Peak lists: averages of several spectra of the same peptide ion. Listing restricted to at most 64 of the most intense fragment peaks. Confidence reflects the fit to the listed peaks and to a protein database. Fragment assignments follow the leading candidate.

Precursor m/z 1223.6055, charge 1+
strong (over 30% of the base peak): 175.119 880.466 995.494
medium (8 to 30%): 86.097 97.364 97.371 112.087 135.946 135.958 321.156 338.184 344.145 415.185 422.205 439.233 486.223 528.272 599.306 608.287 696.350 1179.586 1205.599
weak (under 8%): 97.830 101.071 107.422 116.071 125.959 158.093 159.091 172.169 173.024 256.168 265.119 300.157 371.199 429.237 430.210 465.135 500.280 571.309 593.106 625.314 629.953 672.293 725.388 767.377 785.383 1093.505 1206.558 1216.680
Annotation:
* 175.119 = y1
* 338.184 = y2
* 439.233 = y3
* 625.314 = y4
* 696.350 = y5
* 767.377 = y6
* 880.466 = y7
* 995.494 = y8
* 344.145 = b3
* 528.272 = b5
* 599.306 = b6
* 785.383 = b7
* 1093.505 = y9-NH3
* 500.280 = a5
* 571.309 = a6
* 1205.599 = p-H2O
* 1206.558 = p-NH3
* 256.168 = int(IAA)
* 265.119 = int(TY)
* 300.157 = int(DIA)
* 371.199 = int(DIAA)
* 415.185 = int(DDIA)
* 430.210 = int(AAWT)
* 86.097 = Imm-L/I
* 112.087 = Imm-R-NH3
* 159.091 = Imm-W
Possible identities:
* LDDIAAWTYR [99%]
Share of listed intensity explained: 71%
Protein's organism: Escherichia coli

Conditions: Sample source (organism): Escherichia coli. Spectra were acquired by HCD fragmentation.